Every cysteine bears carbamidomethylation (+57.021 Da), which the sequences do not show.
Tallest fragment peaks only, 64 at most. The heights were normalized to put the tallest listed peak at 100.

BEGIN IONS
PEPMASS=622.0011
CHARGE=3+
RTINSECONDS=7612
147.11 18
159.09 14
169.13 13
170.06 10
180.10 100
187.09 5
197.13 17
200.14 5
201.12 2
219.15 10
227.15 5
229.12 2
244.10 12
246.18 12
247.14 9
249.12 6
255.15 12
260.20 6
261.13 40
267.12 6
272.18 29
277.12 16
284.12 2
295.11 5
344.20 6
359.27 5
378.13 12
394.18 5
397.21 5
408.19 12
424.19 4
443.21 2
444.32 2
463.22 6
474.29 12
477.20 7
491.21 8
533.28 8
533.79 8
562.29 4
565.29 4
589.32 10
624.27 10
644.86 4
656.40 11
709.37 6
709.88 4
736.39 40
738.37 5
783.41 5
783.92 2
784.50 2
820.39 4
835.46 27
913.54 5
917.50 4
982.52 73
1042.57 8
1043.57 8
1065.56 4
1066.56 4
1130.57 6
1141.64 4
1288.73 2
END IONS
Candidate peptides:
1. WIFEFVEEKPDAIIK | strong
Chemical formula: C91H134N18O24 | Precursor error: -0.2 ppm | Bond coverage: 9 of 14 | From protein: Uncharacterized protein (Bd0012, Q6MRR0) | Protein's organism: Bdellovibrio bacteriovorus | Stretches of unproven order: W1-E4, P10-D11, A12-I13
Explained peaks: 147.11 is y1; 260.20 is y2; 444.32 is y4; 656.40 is y6; 784.50 is y7; 913.54 is y8; 1042.57 is y9; 1141.64 is y10; 1288.73 is y11; 644.86 is y11++; 272.18 is a2; 159.09 is imm W; 1043.57 is y9 isotope
Apparently also in the isolation window: LM[Oxidation]FVFDDIVK/2 at m/z 621.83, with 246.18 is y2; 261.13 is b2; 359.27 is y3; 408.19 is b3; 474.29 is y4; 589.32 is y5; 736.39 is y6; 835.46 is y7; 982.52 is y8

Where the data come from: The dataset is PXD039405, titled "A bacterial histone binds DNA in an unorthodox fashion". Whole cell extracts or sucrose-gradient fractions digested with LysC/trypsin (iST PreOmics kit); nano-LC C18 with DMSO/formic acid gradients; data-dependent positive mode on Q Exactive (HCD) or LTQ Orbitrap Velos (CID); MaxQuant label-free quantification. The sample: organism: Bdellovibrio bacteriovorus; material: cells; extract: whole cell extract; method: Q Exactive, HCD, 120 min gradient. Digestion of the proteins employed trypsin. The data were collected using HCD fragmentation.